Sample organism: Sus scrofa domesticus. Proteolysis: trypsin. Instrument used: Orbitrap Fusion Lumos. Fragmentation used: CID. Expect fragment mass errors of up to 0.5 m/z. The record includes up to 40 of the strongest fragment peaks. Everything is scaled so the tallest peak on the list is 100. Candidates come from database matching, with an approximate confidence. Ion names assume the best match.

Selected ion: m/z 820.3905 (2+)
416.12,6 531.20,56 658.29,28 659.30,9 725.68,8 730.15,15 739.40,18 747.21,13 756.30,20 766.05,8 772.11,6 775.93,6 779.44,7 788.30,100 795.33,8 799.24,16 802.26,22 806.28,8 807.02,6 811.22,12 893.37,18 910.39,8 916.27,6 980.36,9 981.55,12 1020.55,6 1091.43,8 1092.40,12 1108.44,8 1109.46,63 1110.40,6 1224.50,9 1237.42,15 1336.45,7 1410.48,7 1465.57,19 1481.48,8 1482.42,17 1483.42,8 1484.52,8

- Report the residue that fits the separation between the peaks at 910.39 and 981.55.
  Gap of 71.16 observed, consistent with residue mass 71.04 for alanine (A).

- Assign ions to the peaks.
  b2 at 416.12, b3 at 531.20, b4 at 659.30, y6 at 747.21, precursor-H2O 2+ at 811.22, b6 at 893.37, y7 at 910.39, b7 at 980.36, y8 at 981.55, b8-NH3 or y9-H2O at 1091.43, y9-NH3 at 1092.40, b8 at 1108.44, y9 at 1109.46, y9 iso1 at 1110.40, y10 at 1224.50, b9 at 1237.42, b11 at 1465.57

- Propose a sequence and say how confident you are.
  (+229.16)-GEDQAYSQEVER (prob. 99%)

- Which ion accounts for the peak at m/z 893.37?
  The ion b6 accounts for m/z 893.37: the first 6 residues (GEDQAY), charge 1+.

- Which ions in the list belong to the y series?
  y6, y7, y8, y9 and y10.

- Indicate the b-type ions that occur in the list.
  b2, b3, b4, b6, b7, b8, b9 and b11.